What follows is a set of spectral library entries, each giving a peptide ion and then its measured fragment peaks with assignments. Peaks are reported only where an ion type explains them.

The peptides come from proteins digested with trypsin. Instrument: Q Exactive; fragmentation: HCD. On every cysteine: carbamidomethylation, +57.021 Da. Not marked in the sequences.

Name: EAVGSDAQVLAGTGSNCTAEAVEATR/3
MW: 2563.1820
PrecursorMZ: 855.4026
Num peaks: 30
201.087 23 b2
276.166 11 y2
282.145 9 b3-H2O
300.157 9 b3
347.203 19 y3
476.246 47 y4
541.224 11 b6-H2O
575.317 28 y5
612.260 8 b7-H2O
646.353 42 y6
740.318 9 b8-H2O
753.338 8 y15-H2O²⁺
758.327 20 b8
762.343 14 y15²⁺
775.394 45 y7
797.857 8 y16²⁺
839.387 19 b9-H2O
845.398 8 y17-H2O²⁺
845.904 16 y17-H2O²⁺ M+1
846.431 67 y8
857.397 29 b9
947.480 44 y9
952.476 8 b10-H2O
970.482 14 b10
1041.516 100 b11
1107.510 31 y10
1221.555 17 y11
1308.590 12 y12
1365.606 18 y13
1523.672 12 y15
Match confidence: firm

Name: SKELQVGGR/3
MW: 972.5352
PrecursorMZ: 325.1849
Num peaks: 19
72.081 100 imm. V
84.045 20 imm. E-H2O
84.081 16 imm. K-NH3
86.097 31 imm. L/I
101.071 10 imm. Q
102.055 5 imm. E
112.087 4 imm. R-NH3
158.092 7 y1-NH3
175.119 21 y1
215.114 4 y2-NH3
216.134 6 b2
232.140 12 y2
272.133 4 y3-NH3
289.161 42 y3
327.167 6 b3-H2O
345.177 6 b3
388.229 20 y4
458.259 4 b4
499.259 8 y5-NH3
Match confidence: firm

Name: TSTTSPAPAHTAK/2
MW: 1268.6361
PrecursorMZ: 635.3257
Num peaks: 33
130.089 4 y1-NH3
147.115 5 y1
161.095 10 a2
171.079 12 b2-H2O
189.087 18 b2
203.102 5 int TT
218.153 3 y2
272.124 31 b3-H2O
290.134 4 b3
319.197 6 y3
373.171 15 b4-H2O
391.187 3 b4
396.723 14 y8²⁺
407.205 4 int PAHT
431.233 4 y9-H2O²⁺
440.239 12 y9²⁺
456.258 6 y4
460.200 12 b5-H2O
474.247 5 int PAPAH
478.244 4 int PAHTA
510.269 5 y5-NH3
532.282 4 y11-H2O²⁺
541.286 5 y11²⁺
575.294 3 int PAPAHT
606.335 4 y6-H2O
624.346 35 y6
695.384 8 y7
774.425 8 y8-H2O
792.436 100 y8
861.456 3 y9-H2O
879.468 31 y9
980.514 20 y10
1081.565 7 y11
Match confidence: firm

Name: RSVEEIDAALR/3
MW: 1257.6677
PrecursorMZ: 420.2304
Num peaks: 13
88.040 16 imm. D
102.055 28 imm. E
158.092 13 y1-NH3
175.119 100 y1
288.203 41 y2
343.207 22 b3
359.240 23 y3
430.277 41 y4
472.252 27 b4
545.304 80 y5
573.297 20 a5
601.294 84 b5
696.367 12 b6-H2O
Match confidence: firm

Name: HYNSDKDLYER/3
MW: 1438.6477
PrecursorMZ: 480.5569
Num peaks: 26
110.072 100 imm. H
136.076 26 imm. Y
158.092 8 y1-NH3
175.119 55 y1
201.123 22 int DL-CO
229.118 11 int DL
273.134 33 a2
278.114 8 int YN
301.129 42 b2
304.161 15 y2
397.162 16 b3-H2O
412.220 9 y6²⁺
415.173 6 b3
421.673 14 b7-H2O²⁺
430.680 35 b7²⁺
467.225 65 y3
484.195 7 b4-H2O
487.224 7 b8²⁺
502.207 7 b4
570.269 10 y9²⁺
580.308 64 y4
599.224 7 b5-H2O
617.231 35 b5
651.800 17 y10²⁺
695.335 88 y5
823.435 7 y6
Match confidence: firm